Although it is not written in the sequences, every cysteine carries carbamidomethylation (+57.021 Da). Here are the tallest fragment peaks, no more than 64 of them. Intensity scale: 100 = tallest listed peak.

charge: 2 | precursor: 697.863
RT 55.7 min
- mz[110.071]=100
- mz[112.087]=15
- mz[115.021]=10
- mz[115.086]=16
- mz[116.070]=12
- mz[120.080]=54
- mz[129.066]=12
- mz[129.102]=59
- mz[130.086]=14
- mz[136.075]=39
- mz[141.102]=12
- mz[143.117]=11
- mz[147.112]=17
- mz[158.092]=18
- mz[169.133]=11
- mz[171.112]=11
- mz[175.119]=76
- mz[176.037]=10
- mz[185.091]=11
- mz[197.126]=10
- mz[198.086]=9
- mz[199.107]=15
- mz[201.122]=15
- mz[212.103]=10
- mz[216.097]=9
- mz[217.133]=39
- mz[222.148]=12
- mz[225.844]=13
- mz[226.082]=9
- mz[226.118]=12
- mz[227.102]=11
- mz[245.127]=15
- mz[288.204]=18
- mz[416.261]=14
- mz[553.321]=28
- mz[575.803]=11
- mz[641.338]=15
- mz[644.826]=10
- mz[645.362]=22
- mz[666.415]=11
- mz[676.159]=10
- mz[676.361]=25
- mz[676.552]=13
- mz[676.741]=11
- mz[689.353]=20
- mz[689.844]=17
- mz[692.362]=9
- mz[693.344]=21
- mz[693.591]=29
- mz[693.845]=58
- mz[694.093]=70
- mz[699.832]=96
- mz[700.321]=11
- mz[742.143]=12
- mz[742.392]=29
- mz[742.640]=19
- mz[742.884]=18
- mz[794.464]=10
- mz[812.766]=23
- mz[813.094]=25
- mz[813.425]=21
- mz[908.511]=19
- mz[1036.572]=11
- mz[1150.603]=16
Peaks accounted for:
175.119  y1
288.204  y2
416.261  y3
553.321  y4
666.415  y5
794.464  y6
908.511  y7
1036.572  y8
1150.603  y9
575.803  y9++
245.127  b2
158.092  y1-NH3
217.133  a2
689.353  precursor-NH3++
110.071  H immonium
112.087  R-NH3 immonium
120.080  F immonium
Interpretation: PFNQNQLHQLR
Estimated probability: 0.99
Modified residues: none; Elemental formula: C61H95N21O17; Protein match: SWI/SNF-related matrix-associated actin-dependent regulator of chromatin subfamily A member 4 (SMARCA4, P51532); Precursor neutral mass: 1393.711 Da; Residues whose order the peaks leave open: P1-F2

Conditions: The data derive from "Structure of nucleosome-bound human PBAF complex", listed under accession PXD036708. Species sampled: Homo sapiens. Sample conditions: strain: Expi293F; material: purified recombinant PBAF complex bound to acetylated nucleosome; treatment: DSS cross-linking with ADP-BeF3. Digestion was done with trypsin. Which instrument and fragmentation? Q Exactive and HCD.